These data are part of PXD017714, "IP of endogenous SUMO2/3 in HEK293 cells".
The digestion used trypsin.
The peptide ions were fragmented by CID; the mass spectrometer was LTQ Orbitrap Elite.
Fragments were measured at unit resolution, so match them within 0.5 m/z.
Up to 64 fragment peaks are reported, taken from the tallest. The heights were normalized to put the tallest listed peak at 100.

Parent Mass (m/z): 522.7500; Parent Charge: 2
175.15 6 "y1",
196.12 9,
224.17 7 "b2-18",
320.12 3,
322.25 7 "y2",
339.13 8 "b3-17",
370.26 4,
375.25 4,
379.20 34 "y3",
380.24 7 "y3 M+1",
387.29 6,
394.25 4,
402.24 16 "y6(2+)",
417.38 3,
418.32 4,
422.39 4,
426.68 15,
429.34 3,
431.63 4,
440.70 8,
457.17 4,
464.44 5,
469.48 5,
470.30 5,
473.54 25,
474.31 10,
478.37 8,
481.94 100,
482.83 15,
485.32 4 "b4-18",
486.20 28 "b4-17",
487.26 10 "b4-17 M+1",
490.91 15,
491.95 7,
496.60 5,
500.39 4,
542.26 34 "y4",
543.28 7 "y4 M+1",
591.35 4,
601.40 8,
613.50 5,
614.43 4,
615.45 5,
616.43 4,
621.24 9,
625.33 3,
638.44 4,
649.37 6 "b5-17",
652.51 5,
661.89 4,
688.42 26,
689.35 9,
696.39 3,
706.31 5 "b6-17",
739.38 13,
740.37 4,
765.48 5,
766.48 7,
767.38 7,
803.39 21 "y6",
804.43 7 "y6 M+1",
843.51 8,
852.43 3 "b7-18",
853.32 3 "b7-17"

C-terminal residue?
R, that is, arginine.

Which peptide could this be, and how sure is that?
QLNM[Oxidation]YGFR 99%

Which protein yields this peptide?
Heat shock factor protein 1 (HSF1, Q00613), residues 72 to 79; number of other genes with the same peptide: 2.

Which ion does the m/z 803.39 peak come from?
It is y6 at m/z 803.39: the last 6 residues (NMYGFR), charge 1+.